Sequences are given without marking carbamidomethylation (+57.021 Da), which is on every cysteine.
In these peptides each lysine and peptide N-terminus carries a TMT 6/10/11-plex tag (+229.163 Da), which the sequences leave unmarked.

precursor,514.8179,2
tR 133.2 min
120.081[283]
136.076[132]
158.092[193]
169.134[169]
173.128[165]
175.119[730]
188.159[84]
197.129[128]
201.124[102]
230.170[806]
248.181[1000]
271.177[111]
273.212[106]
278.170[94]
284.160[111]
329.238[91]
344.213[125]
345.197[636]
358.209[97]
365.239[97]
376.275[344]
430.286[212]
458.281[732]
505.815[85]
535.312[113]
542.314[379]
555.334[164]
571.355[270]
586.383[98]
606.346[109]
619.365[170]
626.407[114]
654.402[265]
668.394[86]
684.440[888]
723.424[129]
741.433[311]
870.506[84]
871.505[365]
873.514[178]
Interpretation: DLPVSLR (prob. 0.99)
Mods: only the fixed ones
Mass error: -1.6 ppm
Share of listed intensity explained: 62%
Bonds covered: 6 of 6
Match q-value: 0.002
Protein match: Angiotensin-converting enzyme (ACE, P12821)
Species: Homo sapiens
Measured neutral mass: 1027.621 Da
Order not fixed by the main ion series: none
Assigned peaks:
120.081[283] "unassigned"
136.076[132] "unassigned"
158.092[193] "y1-NH3"
169.134[169] "int. PV-CO"
173.128[165] "int. SL-CO"
175.119[730] "y1"
188.159[84] "unassigned"
197.129[128] "int. PV"
201.124[102] "int. SL"
230.170[806] "cleaved tag"
248.181[1000] "unassigned"
271.177[111] "y2-NH3"
273.212[106] "unassigned"
278.170[94] "unassigned"
284.160[111] "int. PVS"
329.238[91] "unassigned"
344.213[125] "unassigned"
345.197[636] "b1"
358.209[97] "y3-NH3"
365.239[97] "unassigned"
376.275[344] "unassigned"
430.286[212] "a2"
458.281[732] "b2"
505.815[85] "precursor-H2O^2"
535.312[113] "unassigned"
542.314[379] "unassigned"
555.334[164] "b3"
571.355[270] "y5"
586.383[98] "unassigned"
606.346[109] "unassigned"
619.365[170] "unassigned"
626.407[114] "a4"
654.402[265] "b4"
668.394[86] "unassigned"
684.440[888] "y6"
723.424[129] "b5-H2O"
741.433[311] "b5"
870.506[84] "unassigned"
871.505[365] "unassigned"
873.514[178] "unassigned"

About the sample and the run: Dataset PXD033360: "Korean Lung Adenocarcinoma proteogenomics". The analysed material came from Homo sapiens. Recorded for this sample: material: lung tissue; clinical group: never-smoker lung adenocarcinoma without EGFR or ALK alteration; extract: tryptic peptides, high-pH reversed-phase fraction, global proteome; fraction: 19. The enzyme used for digestion was trypsin. Note that the data were acquired on Q Exactive with HCD fragmentation.